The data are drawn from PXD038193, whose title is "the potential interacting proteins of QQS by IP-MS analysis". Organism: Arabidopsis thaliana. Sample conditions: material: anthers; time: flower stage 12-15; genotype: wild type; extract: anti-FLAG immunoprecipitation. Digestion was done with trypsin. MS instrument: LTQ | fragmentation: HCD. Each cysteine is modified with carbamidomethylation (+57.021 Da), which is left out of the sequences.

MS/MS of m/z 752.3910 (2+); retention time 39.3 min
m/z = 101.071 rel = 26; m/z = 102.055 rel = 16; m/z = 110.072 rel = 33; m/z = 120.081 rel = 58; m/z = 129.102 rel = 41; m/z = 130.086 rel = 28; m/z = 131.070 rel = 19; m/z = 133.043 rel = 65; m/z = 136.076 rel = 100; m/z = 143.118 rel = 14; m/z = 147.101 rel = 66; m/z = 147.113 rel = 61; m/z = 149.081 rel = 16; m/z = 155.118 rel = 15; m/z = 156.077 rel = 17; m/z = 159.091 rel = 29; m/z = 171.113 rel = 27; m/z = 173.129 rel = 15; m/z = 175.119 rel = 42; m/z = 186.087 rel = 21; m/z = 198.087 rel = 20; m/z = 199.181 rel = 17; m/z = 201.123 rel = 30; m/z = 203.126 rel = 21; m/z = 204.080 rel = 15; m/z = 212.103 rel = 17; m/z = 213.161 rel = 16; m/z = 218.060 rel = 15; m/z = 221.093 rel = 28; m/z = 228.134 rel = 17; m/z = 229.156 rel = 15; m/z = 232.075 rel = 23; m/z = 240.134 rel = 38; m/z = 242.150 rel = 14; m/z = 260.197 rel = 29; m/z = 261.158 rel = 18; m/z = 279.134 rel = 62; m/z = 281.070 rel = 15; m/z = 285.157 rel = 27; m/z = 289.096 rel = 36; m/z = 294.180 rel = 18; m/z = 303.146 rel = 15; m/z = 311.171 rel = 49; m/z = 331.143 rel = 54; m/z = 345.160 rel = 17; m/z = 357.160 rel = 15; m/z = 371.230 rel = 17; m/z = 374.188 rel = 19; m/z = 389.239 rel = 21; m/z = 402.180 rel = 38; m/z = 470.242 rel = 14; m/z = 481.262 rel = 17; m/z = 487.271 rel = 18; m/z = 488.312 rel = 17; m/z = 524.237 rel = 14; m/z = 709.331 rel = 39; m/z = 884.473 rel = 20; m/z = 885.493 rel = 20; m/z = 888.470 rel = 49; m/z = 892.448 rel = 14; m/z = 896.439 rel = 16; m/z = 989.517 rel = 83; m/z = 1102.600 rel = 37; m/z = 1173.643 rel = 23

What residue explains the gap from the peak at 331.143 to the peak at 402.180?
The peaks are 71.037 apart, matching alanine (A) with residue mass 71.037.

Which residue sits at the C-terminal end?
That is lysine (K).

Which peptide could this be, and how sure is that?
LGCALTGDDIVEIK, very high, 99%

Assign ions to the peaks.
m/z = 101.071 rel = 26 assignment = ?; m/z = 102.055 rel = 16 assignment = Imm-E; m/z = 110.072 rel = 33 assignment = ?; m/z = 120.081 rel = 58 assignment = ?; m/z = 129.102 rel = 41 assignment = y1-H2O; m/z = 130.086 rel = 28 assignment = y1-NH3; m/z = 131.070 rel = 19 assignment = ?; m/z = 133.043 rel = 65 assignment = Imm-C(cam); m/z = 136.076 rel = 100 assignment = ?; m/z = 143.118 rel = 14 assignment = a2; m/z = 147.101 rel = 66 assignment = ?; m/z = 147.113 rel = 61 assignment = y1; m/z = 149.081 rel = 16 assignment = ?; m/z = 155.118 rel = 15 assignment = ?; m/z = 156.077 rel = 17 assignment = ?; m/z = 159.091 rel = 29 assignment = ?; m/z = 171.113 rel = 27 assignment = b2; m/z = 173.129 rel = 15 assignment = ?; m/z = 175.119 rel = 42 assignment = ?; m/z = 186.087 rel = 21 assignment = ?; m/z = 198.087 rel = 20 assignment = ?; m/z = 199.181 rel = 17 assignment = ?; m/z = 201.123 rel = 30 assignment = ?; m/z = 203.126 rel = 21 assignment = ?; m/z = 204.080 rel = 15 assignment = ?; m/z = 212.103 rel = 17 assignment = ?; m/z = 213.161 rel = 16 assignment = ?; m/z = 218.060 rel = 15 assignment = ?; m/z = 221.093 rel = 28 assignment = ?; m/z = 228.134 rel = 17 assignment = ?; m/z = 229.156 rel = 15 assignment = ?; m/z = 232.075 rel = 23 assignment = ?; m/z = 240.134 rel = 38 assignment = ?; m/z = 242.150 rel = 14 assignment = ?; m/z = 260.197 rel = 29 assignment = y2; m/z = 261.158 rel = 18 assignment = ?; m/z = 279.134 rel = 62 assignment = ?; m/z = 281.070 rel = 15 assignment = ?; m/z = 285.157 rel = 27 assignment = ?; m/z = 289.096 rel = 36 assignment = internal-GCA; m/z = 294.180 rel = 18 assignment = ?; m/z = 303.146 rel = 15 assignment = a3; m/z = 311.171 rel = 49 assignment = ?; m/z = 331.143 rel = 54 assignment = b3; m/z = 345.160 rel = 17 assignment = internal-CAL; m/z = 357.160 rel = 15 assignment = ?; m/z = 371.230 rel = 17 assignment = y3-H2O; m/z = 374.188 rel = 19 assignment = a4; m/z = 389.239 rel = 21 assignment = y3; m/z = 402.180 rel = 38 assignment = b4; m/z = 470.242 rel = 14 assignment = ?; m/z = 481.262 rel = 17 assignment = ?; m/z = 487.271 rel = 18 assignment = ?; m/z = 488.312 rel = 17 assignment = y4; m/z = 524.237 rel = 14 assignment = ?; m/z = 709.331 rel = 39 assignment = ?; m/z = 884.473 rel = 20 assignment = ?; m/z = 885.493 rel = 20 assignment = ?; m/z = 888.470 rel = 49 assignment = y8; m/z = 892.448 rel = 14 assignment = ?; m/z = 896.439 rel = 16 assignment = ?; m/z = 989.517 rel = 83 assignment = y9; m/z = 1102.600 rel = 37 assignment = y10; m/z = 1173.643 rel = 23 assignment = y11

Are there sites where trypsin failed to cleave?
The peptide contains none.

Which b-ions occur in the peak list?
b2, b3 and b4.